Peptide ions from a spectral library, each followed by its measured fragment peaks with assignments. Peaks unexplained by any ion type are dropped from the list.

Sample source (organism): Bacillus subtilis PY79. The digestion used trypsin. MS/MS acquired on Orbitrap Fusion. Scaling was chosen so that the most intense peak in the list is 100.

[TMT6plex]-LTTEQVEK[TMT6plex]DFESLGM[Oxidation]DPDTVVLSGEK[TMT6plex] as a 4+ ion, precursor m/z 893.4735
120.081	2	imm F
173.129	4	int(SL-CO)
185.093	4	int(DP-CO)
201.124	4	int(SL)
205.065	2	int(GM[Oxidation])
213.088	13	int(DP)
217.083	4	int(ES)
230.171	27	whole tag
263.070	3	int(M[Oxidation]D)
296.125	27	int(PDT-H2O)
314.136	12	int(PDT)
315.261	4	a1
320.092	6	int(GM[Oxidation]D)
328.115	4	int(DPD)
343.255	10	b1
376.277	26	y1
413.205	2	int(PDTV)
429.164	2	int(DPDT)
433.177	2	int(LGM[Oxidation]D)
444.304	3	b2
487.310	2	y2-H2O
505.320	18	y2
545.353	4	b3
562.342	54	y3
631.363	5	y4-H2O
649.374	75	y4
674.395	11	b4
744.443	3	y5-H2O
762.458	52	y5
802.454	15	b5
843.514	2	y6-H2O
861.526	29	y6
881.479	2	b11-NH3++
901.521	8	b6
933.501	11	b12++
960.595	5	y7
981.037	3	b13-H2O++
1030.562	8	b7
1297.640	3	b19-NH3++
1387.823	15	b8
1502.850	55	b9
1621.924	8	a10
1649.920	21	b10
1750.968	23	a11
1778.962	78	b11
1847.981	39	b12-H2O
1865.995	62	b12
1951.086	19	a13
1961.066	18	b13-H2O
1979.077	44	b13
2018.089	8	b14-H2O
2036.100	65	b14
2119.131	20	b15-CH4SO
2183.135	25	b15
2234.164	100	b16-CH4SO
2280.150	10	b16-H2O
2298.160	85	b16
2446.243	6	b18-CH4SO
2510.254	6	b18
Confidence in the match: 99%

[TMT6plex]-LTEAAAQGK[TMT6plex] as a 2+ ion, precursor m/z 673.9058
230.171	100	whole tag
302.135	4	int(TEA)
315.260	24	a1
343.255	29	b1
376.277	16	y1
416.308	4	a2
433.299	28	y2
444.303	15	b2
545.351	12	a3
555.336	3	b3-H2O
561.358	20	y3
573.346	39	b3
616.390	7	a4
632.395	23	y4
644.384	36	b4
687.425	4	a5
703.432	21	y5
715.421	42	b5
774.470	23	y6
786.458	27	b6
903.512	11	y7
914.518	18	b7
971.538	5	b8
1004.560	27	y8
Confidence in the match: 99%

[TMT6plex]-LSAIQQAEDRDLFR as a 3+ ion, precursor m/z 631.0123
101.071	8	imm Q
112.087	4	imm R-NH3
120.081	9	imm F
175.119	36	y1
230.171	47	whole tag
254.151	4	int(SAI-H2O)
272.136	3	int(DR)
272.161	4	int(SAI)
305.162	5	y2-NH3
315.260	8	a1
322.189	5	y2
343.255	10	b1
430.288	19	b2
435.273	30	y3
473.330	12	a3
483.314	5	b3-H2O
501.325	59	b3
532.290	2	y4-H2O
550.300	11	y4
586.415	6	a4
614.410	33	b4
689.376	10	y5-NH3
706.402	27	y5
714.473	2	a5
742.468	16	b5
804.403	10	y6-NH3
821.428	11	y6
870.528	5	b6
933.447	10	y7-NH3
1004.482	15	y8-NH3
1132.542	9	y9-NH3
1185.630	3	b9
1260.602	8	y10-NH3
1277.625	3	y10
1341.736	5	b10
1373.686	2	y11-NH3
1390.711	4	y11
1439.733	4	b11-NH3
1456.764	31	b11
1461.749	5	y12
1541.854	6	a12
1548.780	17	y13
1569.854	5	b12
1891.029	100	precursor
Confidence in the match: 99%

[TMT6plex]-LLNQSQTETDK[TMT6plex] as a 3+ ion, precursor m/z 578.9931
101.071	11	imm Q
102.055	4	imm E
198.088	4	int(QS-H2O)
203.103	5	int(TE-CO)
213.088	9	int(TE-H2O)
216.099	5	int(QS)
230.171	84	whole tag
231.098	5	int(TE)
315.260	12	a1
343.255	56	b1
376.277	100	y1
428.345	6	a2
456.340	58	b2
491.304	36	y2
542.388	6	a3
570.383	78	b3
574.342	5	y3-H2O
592.352	57	y3
670.447	15	a4
681.416	4	b4-NH3
698.442	46	b4
703.385	12	y4-H2O
721.396	24	y4
757.479	8	a5
767.464	24	b5-H2O
785.475	22	b5
804.431	7	y5-H2O
822.442	27	y5
885.536	4	a6
913.532	6	b6
933.470	4	y6-NH3
950.501	3	y6
Confidence in the match: 99%

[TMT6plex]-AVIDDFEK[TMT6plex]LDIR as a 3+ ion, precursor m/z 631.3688
102.055	2	imm E
120.081	9	imm F
175.119	23	y1
201.124	3	int(ID-CO)
229.119	2	int(ID)
230.171	40	whole tag
271.178	7	y2-NH3
273.213	6	a1
288.204	100	y2
301.209	17	b1
344.146	1	int(IDD)
372.283	5	a2
400.277	16	b2
485.367	1	a3
487.310	3	int(EK[TMT6plex])
513.362	8	b3
516.315	2	y4
586.379	6	int(K[TMT6plex]LD)
628.390	16	b4
634.377	2	int(FEK[TMT6plex])
715.425	3	a5
743.417	28	b5
862.491	15	a6
873.578	3	y5
890.486	5	b6
1019.529	8	b7
1149.686	14	y7
1264.712	11	y8
1348.793	6	a8
1376.788	13	b8
1379.742	3	y9
1461.877	3	a9
1489.873	5	b9
1492.827	4	y10
1586.889	2	b10-H2O
1591.896	4	y11
1604.900	76	b10
Confidence in the match: 99%